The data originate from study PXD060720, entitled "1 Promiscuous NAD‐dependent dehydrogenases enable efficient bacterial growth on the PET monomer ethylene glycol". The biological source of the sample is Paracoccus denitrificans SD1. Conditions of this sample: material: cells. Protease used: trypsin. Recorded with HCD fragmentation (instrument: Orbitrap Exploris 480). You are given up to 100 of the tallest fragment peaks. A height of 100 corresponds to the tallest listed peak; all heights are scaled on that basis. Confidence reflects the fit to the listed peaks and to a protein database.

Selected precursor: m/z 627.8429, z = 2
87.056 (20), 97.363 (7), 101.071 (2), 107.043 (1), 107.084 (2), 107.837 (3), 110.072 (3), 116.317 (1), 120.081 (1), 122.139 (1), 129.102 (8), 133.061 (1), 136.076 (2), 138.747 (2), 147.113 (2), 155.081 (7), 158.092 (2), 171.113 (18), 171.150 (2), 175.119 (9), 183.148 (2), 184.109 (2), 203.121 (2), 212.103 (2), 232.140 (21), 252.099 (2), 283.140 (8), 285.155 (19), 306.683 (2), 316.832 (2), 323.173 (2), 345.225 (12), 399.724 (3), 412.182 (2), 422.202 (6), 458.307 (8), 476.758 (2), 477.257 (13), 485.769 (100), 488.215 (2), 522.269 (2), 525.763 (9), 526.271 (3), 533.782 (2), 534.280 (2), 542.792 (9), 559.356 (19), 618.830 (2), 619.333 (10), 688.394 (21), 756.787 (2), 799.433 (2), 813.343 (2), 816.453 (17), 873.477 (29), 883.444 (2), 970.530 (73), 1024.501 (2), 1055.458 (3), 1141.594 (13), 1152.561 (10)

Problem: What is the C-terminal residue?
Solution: Arginine (R)

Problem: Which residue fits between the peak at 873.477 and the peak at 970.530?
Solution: They sit 97.053 apart, and that matches proline (P) (residue mass 97.053).

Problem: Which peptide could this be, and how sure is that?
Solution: IGNPGQETLIGR
Confidence in the match: 0.99

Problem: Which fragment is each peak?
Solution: 175.119 = y1, 232.140 = y2, 345.225 = y3, 458.307 = y4, 559.356 = y5, 688.394 = y6, 816.453 = y7, 873.477 = y8, 970.530 = y9, 485.769 = y9^2+, 542.792 = y10^2+, 1141.594 = y11, 171.113 = b2, 285.155 = b3, 158.092 = y1-17, 799.433 = y7-17, 399.724 = y7-18^2+, 477.257 = y9-17^2+, 533.782 = y10-18^2+, 534.280 = y10-17^2+, 422.202 = b5-17, 619.333 = p-17^2+, 155.081 = int PG, 184.109 = int NP-28, 212.103 = int NP, 283.140 = int PGQ, 412.182 = int PGQE, 87.056 = immonium N, 101.071 = immonium Q